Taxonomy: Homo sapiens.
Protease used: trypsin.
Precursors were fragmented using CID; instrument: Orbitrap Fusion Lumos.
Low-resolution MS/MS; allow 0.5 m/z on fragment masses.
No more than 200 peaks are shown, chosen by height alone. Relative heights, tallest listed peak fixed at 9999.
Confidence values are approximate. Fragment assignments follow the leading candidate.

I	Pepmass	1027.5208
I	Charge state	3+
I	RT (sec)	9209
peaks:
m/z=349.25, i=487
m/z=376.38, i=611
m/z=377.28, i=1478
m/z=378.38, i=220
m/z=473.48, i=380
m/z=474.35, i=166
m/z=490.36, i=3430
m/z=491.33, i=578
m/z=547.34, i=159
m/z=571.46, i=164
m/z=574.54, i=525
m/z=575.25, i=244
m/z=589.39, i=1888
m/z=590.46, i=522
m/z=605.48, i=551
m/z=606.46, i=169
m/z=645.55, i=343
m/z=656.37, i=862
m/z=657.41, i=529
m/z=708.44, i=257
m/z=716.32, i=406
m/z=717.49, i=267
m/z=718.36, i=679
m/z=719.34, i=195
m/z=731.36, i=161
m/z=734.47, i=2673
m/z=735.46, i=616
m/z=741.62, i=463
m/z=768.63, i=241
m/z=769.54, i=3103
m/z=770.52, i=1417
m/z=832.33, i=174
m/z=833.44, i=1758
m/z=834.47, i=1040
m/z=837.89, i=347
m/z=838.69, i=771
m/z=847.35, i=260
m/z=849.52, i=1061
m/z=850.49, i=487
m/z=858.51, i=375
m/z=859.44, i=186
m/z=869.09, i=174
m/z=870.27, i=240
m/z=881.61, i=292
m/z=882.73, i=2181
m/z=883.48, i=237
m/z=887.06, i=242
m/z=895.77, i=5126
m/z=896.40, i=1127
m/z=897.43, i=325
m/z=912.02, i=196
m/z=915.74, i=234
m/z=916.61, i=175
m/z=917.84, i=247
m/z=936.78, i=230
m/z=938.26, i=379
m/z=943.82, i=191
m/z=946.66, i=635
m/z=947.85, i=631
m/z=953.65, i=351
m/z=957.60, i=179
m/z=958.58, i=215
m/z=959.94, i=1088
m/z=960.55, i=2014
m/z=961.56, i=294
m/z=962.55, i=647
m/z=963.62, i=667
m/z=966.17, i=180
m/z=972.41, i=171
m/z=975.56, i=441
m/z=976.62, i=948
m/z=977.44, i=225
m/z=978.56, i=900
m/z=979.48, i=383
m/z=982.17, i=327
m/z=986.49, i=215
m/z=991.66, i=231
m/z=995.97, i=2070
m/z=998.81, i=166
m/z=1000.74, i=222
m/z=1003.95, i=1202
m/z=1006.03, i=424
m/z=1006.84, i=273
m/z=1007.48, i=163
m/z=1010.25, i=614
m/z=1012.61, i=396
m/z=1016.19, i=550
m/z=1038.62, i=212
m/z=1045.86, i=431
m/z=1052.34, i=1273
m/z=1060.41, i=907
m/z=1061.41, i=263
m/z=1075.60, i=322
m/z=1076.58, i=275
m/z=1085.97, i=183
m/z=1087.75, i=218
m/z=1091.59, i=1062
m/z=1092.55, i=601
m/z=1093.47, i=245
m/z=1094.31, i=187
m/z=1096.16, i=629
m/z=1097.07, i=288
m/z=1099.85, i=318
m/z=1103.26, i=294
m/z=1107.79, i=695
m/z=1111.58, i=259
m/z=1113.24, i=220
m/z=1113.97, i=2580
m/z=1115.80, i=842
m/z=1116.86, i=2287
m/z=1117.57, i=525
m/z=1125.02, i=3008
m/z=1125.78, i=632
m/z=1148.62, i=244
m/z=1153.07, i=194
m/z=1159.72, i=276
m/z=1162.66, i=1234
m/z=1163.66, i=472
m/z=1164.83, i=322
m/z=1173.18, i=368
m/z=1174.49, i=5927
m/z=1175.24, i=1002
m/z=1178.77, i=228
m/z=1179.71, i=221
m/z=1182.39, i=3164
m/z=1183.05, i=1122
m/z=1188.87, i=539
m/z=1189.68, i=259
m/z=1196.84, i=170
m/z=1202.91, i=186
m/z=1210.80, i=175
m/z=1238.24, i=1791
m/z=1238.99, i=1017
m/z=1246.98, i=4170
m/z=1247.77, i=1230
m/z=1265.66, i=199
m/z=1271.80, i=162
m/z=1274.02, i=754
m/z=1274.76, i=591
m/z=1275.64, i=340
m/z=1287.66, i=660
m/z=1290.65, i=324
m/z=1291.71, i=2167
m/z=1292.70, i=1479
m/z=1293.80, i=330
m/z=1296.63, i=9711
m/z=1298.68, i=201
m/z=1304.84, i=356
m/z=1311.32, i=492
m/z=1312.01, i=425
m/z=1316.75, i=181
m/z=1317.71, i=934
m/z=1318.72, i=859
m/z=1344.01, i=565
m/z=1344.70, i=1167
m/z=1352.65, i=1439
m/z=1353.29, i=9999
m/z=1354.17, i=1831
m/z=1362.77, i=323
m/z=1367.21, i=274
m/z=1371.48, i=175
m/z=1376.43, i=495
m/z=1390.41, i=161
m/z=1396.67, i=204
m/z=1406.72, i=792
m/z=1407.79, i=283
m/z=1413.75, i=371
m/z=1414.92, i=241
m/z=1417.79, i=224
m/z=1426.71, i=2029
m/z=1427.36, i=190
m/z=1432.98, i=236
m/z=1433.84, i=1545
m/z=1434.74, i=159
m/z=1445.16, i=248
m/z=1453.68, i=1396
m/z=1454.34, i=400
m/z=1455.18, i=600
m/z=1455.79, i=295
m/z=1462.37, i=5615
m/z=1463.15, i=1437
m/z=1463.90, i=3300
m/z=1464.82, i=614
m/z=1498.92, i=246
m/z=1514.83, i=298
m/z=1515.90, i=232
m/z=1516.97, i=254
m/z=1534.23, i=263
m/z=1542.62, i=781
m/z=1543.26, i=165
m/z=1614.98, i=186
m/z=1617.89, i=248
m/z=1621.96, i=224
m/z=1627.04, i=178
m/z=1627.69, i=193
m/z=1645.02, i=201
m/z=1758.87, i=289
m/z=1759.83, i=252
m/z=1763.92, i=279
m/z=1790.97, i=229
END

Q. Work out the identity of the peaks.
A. 376.38 y1 +K[+229.1629] | 490.36 y2 +N | 605.48 y3 +D | 734.47 y4 +E | 849.52 y5 +D | 978.56 y6 +E | 1091.59 y7 +L | 1162.66 y8 +A | 1291.71 y9 +E | 1406.72 y10 +D | 1763.92 y11 +K[+229.1629] | 882.73 y11(2+) | 1003.95 y13(2+) +LE | 1060.41 y14(2+) +I | 1125.02 y15(2+) +E | 1182.39 y16(2+) +D | 1246.98 y17(2+) +E | 1352.65 y19(2+) +PD | 377.28 b1 +[+229.1629]-F | 589.39 b3 +PD | 718.36 b4 +E | 833.44 b5 +D | 962.55 b6 +E | 1075.60 b7 +I | 1317.71 b9 +LE | 895.77 b11(2+) +K[+229.1629]D | 959.94 b12(2+) +E | 995.97 b13(2+) +A | 1052.34 b14(2+) +L | 1116.86 b15(2+) +E | 1174.49 b16(2+) +D | 1115.80 y15-H2O(2+) | 378.38 b1 M+1 | 491.33 y2 M+1 | 590.46 b3 M+1 | 606.46 y3 M+1 | 719.34 b4 M+1 | 735.46 y4 M+1 | 834.47 b5 M+1 | 850.49 y5 M+1 | 979.48 y6 M+1 | 1076.58 b7 M+1 | 1092.55 y7 M+1 | 1163.66 y8 M+1 | 1292.70 y9 M+1 | 1318.72 b9 M+1 | 1407.79 y10 M+1

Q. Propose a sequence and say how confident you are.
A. [+229.1629]-FPDEDEILEK[+229.1629]DEALEDEDNK[+229.1629]
Match confidence: 0.99